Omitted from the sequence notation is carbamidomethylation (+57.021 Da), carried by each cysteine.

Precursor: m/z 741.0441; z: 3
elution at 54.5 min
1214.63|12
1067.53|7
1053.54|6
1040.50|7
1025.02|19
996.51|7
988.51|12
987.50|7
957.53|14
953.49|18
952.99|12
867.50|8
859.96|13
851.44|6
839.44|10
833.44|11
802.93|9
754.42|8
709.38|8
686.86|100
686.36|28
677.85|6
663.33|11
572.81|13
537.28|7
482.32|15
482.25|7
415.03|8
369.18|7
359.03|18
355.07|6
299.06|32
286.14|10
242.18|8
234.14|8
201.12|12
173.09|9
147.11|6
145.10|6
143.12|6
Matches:
1) ATGSGENSTVAEHLIAQHSAIK: 90%
Chemical formula: C93H153N29O34 | From protein: COP9 signalosome complex subunit 6 (COPS6, Q7L5N1) | Residues: 208-229
Labelled peaks:
  1025.02 y20++
  953.49 y18++ iso1
  859.96 y16++
  952.99 y18++
  201.12 y4-NH3++
  173.09 b2
  802.93 y15++
  867.50 y8
  242.18 y2-H2O
  754.42 y7
  987.50 y19-H2O++
  996.51 y19++
  145.10 a2
  851.44 y16-NH3++
  147.11 y1

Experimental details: Sample: Homo sapiens. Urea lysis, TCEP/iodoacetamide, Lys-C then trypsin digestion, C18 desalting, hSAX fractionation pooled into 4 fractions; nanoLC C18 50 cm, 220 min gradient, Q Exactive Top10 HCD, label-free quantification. Recorded for this sample: strain: NB4; material: cells; medium: RPMI-1640; method: label-free nanoLC-MS/MS, Q Exactive, Top10 HCD. Fragmented by HCD.